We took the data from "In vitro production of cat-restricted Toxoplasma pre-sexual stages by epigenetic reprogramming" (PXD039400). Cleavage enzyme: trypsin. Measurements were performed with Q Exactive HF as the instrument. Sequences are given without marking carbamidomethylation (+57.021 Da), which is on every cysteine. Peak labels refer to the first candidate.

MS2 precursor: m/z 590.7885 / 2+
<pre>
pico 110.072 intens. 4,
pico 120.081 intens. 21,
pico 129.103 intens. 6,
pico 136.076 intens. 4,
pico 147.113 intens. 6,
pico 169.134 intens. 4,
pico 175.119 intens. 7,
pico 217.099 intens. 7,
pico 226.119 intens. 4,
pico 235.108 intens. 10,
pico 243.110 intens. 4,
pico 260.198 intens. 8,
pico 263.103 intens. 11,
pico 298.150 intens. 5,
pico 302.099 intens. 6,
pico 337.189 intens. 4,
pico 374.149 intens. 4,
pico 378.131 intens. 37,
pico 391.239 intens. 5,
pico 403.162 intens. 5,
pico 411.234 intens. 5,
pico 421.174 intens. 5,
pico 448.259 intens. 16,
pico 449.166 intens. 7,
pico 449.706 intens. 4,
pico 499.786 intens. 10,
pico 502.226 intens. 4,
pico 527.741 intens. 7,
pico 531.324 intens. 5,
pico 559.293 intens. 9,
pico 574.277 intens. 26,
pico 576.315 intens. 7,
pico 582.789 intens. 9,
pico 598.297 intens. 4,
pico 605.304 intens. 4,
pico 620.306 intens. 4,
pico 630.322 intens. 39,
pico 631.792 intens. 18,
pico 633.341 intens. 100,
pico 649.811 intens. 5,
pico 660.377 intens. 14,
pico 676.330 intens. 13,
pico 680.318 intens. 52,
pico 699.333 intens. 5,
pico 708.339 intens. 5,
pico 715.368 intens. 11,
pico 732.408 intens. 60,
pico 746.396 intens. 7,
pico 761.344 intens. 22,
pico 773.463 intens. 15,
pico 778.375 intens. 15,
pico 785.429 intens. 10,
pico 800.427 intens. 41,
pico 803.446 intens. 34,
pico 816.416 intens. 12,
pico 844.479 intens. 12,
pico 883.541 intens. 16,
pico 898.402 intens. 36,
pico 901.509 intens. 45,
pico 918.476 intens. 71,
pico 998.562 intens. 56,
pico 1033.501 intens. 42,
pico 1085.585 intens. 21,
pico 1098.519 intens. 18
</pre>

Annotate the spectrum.
147.113: y1 +K | 260.198: y2 +L | 391.239: y3 +M | 448.259: y4 +G | 576.315: y5 +Q | 633.341: y6 +G | 732.408: y7 +V | 803.446: y8 +A | 918.476: y9 +D | 1033.501: y10 +D | 263.103: b2 +FD | 378.131: b3 +D | 449.166: b4 +A | 129.103: y1-18 | 559.293: y5-17 | 235.108: a2 | 421.174: a4 | 243.110: int(GQG) | 302.099: int(DDA) | 374.149: int(GQGM) | 120.081: Imm-F

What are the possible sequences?
FDDAVGQGMLK
Confidence: 0.99
Alternative assignments: -

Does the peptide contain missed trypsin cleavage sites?
No, none.

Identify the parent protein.
Leucyl aminopeptidase LAP (TGVEG_290670, A0A125YKM7, Toxoplasma gondii), residues 298 to 308 (shared; other genes: 1).

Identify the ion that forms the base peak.
You are looking at y6 at m/z 633.341, which corresponds to the last 6 residues (GQGMLK), charge 1+.

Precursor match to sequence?
+2.6 ppm, based on a calculated m/z of 590.7870.